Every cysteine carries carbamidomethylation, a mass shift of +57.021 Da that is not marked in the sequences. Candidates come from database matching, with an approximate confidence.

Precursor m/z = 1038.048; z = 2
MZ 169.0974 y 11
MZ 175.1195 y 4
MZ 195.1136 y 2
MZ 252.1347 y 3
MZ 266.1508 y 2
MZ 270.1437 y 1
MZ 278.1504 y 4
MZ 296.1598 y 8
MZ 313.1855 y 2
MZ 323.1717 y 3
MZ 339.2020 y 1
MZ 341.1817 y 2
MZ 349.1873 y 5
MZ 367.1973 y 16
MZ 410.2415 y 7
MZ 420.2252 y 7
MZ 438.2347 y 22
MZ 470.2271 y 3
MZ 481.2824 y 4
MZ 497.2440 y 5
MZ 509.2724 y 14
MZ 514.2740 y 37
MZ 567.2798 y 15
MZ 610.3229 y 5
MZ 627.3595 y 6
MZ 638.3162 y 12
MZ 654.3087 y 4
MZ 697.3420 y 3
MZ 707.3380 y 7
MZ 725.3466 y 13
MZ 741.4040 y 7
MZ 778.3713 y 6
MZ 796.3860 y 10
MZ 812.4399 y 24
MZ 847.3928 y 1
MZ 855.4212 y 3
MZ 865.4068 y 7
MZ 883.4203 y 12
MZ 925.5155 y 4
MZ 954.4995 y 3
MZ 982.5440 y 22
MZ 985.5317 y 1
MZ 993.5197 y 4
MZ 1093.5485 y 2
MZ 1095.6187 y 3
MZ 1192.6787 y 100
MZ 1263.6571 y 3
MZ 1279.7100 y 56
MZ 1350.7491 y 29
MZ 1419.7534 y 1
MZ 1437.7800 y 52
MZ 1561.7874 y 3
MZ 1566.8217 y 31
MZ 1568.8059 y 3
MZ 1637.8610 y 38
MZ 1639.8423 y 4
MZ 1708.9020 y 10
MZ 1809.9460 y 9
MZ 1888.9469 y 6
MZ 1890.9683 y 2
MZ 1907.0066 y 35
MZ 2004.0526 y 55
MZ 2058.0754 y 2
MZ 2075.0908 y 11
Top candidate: APPTAAESASPIGIANLPNQR (confidence 99%)
Modifications: none; Formula: C89H147N27O30; Calculated mass: 2074.0807 Da; Bonds covered: 18 of 20; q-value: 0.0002; From protein: Septin-type G domain-containing protein (BJF96_g1481, A0A2J8FKX2); Residues: 2-22; Organism: Verticillium dahliae; Measured neutral mass: 2074.081 Da; Stretches of unproven order: P18-Q20
Peak labels: [(169.0974, "b2"), (175.1195, "y1"), (195.1136, "PP internal"), (252.1347, "PTA-H2O internal"), (266.1508, "b3"), (270.1437, "PTA internal"), (278.1504, "PPT-H2O internal"), (296.1598, "PPT internal"), (339.2020, "a4"), (341.1817, "PTAA internal"), (349.1873, "b4-H2O"), (367.1973, "b4"), (410.2415, "a5"), (420.2252, "b5-H2O"), (438.2347, "b5"), (470.2271, "PTAAE internal"), (497.2440, "y4-NH3"), (509.2724, "b6"), (514.2740, "y4"), (567.2798, "PPTAAE internal"), (610.3229, "a7"), (627.3595, "y5"), (638.3162, "b7"), (707.3380, "b8-H2O"), (725.3466, "b8"), (741.4040, "y6"), (778.3713, "b9-H2O"), (796.3860, "b9"), (812.4399, "y7"), (855.4212, "a10"), (865.4068, "b10-H2O"), (883.4203, "b10"), (925.5155, "y8"), (982.5440, "y9"), (993.5197, "y20-H2O 2+"), (1093.5485, "b12"), (1095.6187, "y10"), (1192.6787, "y11"), (1263.6571, "b14"), (1279.7100, "y12"), (1350.7491, "y13"), (1437.7800, "y14"), (1566.8217, "y15"), (1637.8610, "y16"), (1708.9020, "y17"), (1809.9460, "y18"), (1907.0066, "y19"), (2004.0526, "y20"), (2075.0908, "precursor")]

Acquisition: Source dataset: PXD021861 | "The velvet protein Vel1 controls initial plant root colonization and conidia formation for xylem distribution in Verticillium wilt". This sample is of Verticillium dahliae JR2 origin. Experimental condition: strain: JR2; material: mycelium; medium: potato dextrose medium; time: 72 h growth; extract: GFP-Trap affinity pull-down. The peptides result from digestion with trypsin. Acquisition instrument: Q Exactive HF. Multiply charged fragments may be listed at their singly charged m/z, since the data were charge-deconvoluted.